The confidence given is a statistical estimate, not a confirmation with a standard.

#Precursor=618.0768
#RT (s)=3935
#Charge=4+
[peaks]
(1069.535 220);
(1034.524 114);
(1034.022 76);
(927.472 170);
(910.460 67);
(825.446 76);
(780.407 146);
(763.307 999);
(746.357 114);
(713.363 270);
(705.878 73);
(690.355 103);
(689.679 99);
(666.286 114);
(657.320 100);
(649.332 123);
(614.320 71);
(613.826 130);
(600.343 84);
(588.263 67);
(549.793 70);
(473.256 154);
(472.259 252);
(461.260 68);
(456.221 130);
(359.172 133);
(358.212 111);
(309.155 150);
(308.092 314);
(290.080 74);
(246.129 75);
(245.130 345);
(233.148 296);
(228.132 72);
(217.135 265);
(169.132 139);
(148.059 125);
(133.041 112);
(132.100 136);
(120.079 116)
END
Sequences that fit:
1) KRDSPIQC[Carbamidomethyl]IQAIAENRADAVTL - 90%
PTMs: carbamidomethylation on C8
Elemental formula: C103H177N33O35S
Precursor error: -1.0 ppm
Share of listed intensity explained: 30%
Bond coverage: 9 of 21
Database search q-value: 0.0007
Protein match: Lactotransferrin (LTF, P02788)
Protein's organism: Homo sapiens
Neutral mass: 2468.278 Da
Assigned peaks: y1 (132.100); immonium C(cam) (133.041); y2 (233.148); int RDSP (456.221); b9²⁺ (549.793); b10²⁺ (613.826); b11²⁺ (649.332); b18³⁺ (689.679); b12²⁺ (705.878); b19³⁺ (713.363); b7 (825.446); b18²⁺ (1034.022); b18²⁺ M+1 (1034.524); b19²⁺ (1069.535)

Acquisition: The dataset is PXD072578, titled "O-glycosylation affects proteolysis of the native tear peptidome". Material from Homo sapiens was analysed. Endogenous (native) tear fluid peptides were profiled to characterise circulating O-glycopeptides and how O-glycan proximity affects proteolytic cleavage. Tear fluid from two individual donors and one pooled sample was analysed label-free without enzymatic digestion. Which protease was used? None; the peptides were measured undigested. Tandem mass spectra were obtained on Orbitrap Eclipse by means of HCD fragmentation.